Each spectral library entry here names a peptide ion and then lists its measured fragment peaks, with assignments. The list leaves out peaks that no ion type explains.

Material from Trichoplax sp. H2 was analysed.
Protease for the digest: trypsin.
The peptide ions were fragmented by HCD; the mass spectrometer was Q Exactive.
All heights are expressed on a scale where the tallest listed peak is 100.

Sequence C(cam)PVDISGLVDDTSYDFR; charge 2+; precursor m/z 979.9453
175.117 / 10 = y1
258.088 / 15 = b2
312.154 / 19 = internal PVD
322.187 / 100 = y2
357.158 / 94 = b3
472.185 / 63 = b4
585.264 / 10 = b5
788.347 / 14 = y6
971.440 / 14 = parent-NH3 2+
1018.416 / 18 = y8
1117.469 / 38 = y9
1287.591 / 46 = y11
1374.618 / 65 = y12
1602.727 / 13 = y14
Reliability: 0.99

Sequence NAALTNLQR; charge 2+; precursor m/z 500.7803
74.061 / 4 = immonium T
84.045 / 9 = immonium Q-NH3
86.097 / 100 = immonium L/I
87.056 / 15 = a1
101.071 / 12 = immonium Q
157.134 / 24 = internal AL-CO
158.092 / 60 = a2
169.060 / 4 = b2-NH3
175.119 / 30 = y1
185.129 / 3 = internal AL
186.087 / 50 = b2
187.143 / 3 = internal LT-CO
197.128 / 3 = internal LT-H2O
200.139 / 6 = internal NL-CO
215.138 / 5 = internal LT
228.135 / 3 = internal NL
229.129 / 6 = a3
240.097 / 12 = b3-NH3
257.123 / 31 = b3
303.179 / 3 = y2
363.715 / 3 = y6-H2O 2+
530.303 / 11 = y4
631.352 / 36 = y5
744.437 / 29 = y6
815.471 / 24 = y7
Reliability: 0.99

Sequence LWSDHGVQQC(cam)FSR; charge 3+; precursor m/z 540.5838
84.045 / 14 = immonium Q-NH3
86.097 / 100 = immonium L/I
101.071 / 9 = immonium Q
110.071 / 14 = immonium H
112.087 / 2 = immonium R-NH3
120.081 / 89 = immonium F
133.043 / 1 = immonium C(cam)
159.091 / 7 = immonium W
175.118 / 17 = y1
262.150 / 2 = y2
272.174 / 4 = a2
322.114 / 2 = internal SDH-H2O
340.124 / 1 = internal SDH
356.192 / 5 = internal VQQ
397.144 / 1 = internal SDHG
409.220 / 3 = y3
559.761 / 5 = y9 2+
569.247 / 4 = y4
652.277 / 2 = y11-NH3 2+
660.787 / 4 = y11 2+
697.304 / 3 = y5
825.366 / 2 = y6
981.455 / 1 = y8
Reliability: 0.99

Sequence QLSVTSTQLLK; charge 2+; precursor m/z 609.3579
84.045 / 32 = immonium Q-NH3
84.081 / 10 = immonium K-NH3
86.097 / 100 = immonium L/I
101.071 / 70 = a1
129.102 / 25 = y1-H2O
130.086 / 3 = y1-NH3
147.112 / 9 = y1
173.128 / 18 = internal LS-CO
183.112 / 7 = internal LS-H2O
199.180 / 4 = internal LL-CO
201.123 / 14 = internal LS
214.155 / 28 = a2
224.139 / 10 = b2-H2O
225.122 / 10 = b2-NH3
227.175 / 8 = internal LL
242.150 / 15 = b2
311.172 / 12 = b3-H2O
312.152 / 2 = b3-NH3
329.180 / 10 = b3
373.279 / 2 = y3
600.351 / 8 = parent-H2O 2+
689.411 / 8 = y6
790.463 / 21 = y7
976.548 / 11 = y9
Reliability: 0.99

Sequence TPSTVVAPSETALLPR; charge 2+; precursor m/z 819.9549
171.076 / 4 = internal ST-H2O
171.112 / 22 = a2
173.128 / 3 = internal TV-CO
175.119 / 8 = y1
185.092 / 3 = internal PS
185.129 / 7 = internal AL
189.087 / 7 = internal ST
199.071 / 6 = internal SE-H2O
199.107 / 18 = b2
201.123 / 14 = internal TV
217.082 / 22 = internal SE
268.129 / 23 = b3-H2O
272.172 / 21 = y2
286.140 / 14 = b3
369.175 / 26 = b4-H2O
385.207 / 15 = internal PSTV
385.254 / 5 = y3
387.185 / 7 = b4
458.259 / 15 = a5
468.245 / 42 = b5-H2O
486.256 / 29 = b5
557.332 / 4 = a6
567.313 / 17 = b6-H2O
585.326 / 23 = b6
638.353 / 6 = b7-H2O
670.427 / 4 = y6
983.550 / 100 = y9
1054.585 / 70 = y10
1153.657 / 60 = y11
1252.729 / 15 = y12
1440.815 / 8 = y14
Reliability: 0.99